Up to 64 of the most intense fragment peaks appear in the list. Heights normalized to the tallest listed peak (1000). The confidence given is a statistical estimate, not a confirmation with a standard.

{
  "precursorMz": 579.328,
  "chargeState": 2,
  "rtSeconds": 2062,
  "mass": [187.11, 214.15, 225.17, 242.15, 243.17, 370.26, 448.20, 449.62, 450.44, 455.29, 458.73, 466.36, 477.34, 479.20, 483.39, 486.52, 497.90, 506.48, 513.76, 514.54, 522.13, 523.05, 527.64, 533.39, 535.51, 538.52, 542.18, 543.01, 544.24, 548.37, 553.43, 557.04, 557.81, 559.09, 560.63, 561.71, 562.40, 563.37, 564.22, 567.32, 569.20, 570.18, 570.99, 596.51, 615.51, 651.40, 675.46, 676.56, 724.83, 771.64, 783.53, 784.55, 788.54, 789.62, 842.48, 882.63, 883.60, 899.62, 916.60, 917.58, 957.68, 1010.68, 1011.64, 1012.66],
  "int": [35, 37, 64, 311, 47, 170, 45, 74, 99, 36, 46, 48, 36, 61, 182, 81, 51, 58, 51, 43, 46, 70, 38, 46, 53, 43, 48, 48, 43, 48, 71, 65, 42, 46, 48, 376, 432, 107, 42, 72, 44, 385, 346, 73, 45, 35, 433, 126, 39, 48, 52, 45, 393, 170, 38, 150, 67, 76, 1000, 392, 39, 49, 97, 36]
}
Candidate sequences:
#1 LQQIINTAEK (confidence 0.99)
Modifications: none
Chemical formula: C50H88N14O17
Theoretical neutral mass: 1156.6452 Da
Explained intensity: 64%
Cleavages seen: 6 of 9
Identified fragments: 916.60 y8+ | 675.46 y6+ | 562.40 y5+ | 788.54 y7+ | 917.58 y8+ iso1 | 570.18 precursor-H2O++ | 242.15 b2+ | 483.39 b4+ | 370.26 b3+ | 789.62 y7+ iso1 | 882.63 b8+ | 676.56 y6+ iso1 | 563.37 y5+ iso1 | 1011.64 b9+ | 899.62 y8-NH3+ | 596.51 b5+ | 883.60 b8+ iso1 | 225.17 b2-NH3+ | 783.53 a7+ | 466.36 b4-NH3+ | 214.15 a2+ | 455.29 a4+ | 1012.66 b9+ iso1

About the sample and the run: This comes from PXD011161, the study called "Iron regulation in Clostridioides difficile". The specimen is from Clostridioides difficile 050-P50-2011. Experimental condition: material: cells (cytoplasmic proteome); genotype: wild type; treatment: low iron; dose: 0.2 µM iron; time: exponential growth phase; medium: Clostridium difficile minimal medium (CDMM). Digestion protease: trypsin. How were the spectra acquired? On LTQ Orbitrap Elite, using CID. Fragment masses are of low resolution, good to about 0.5 m/z.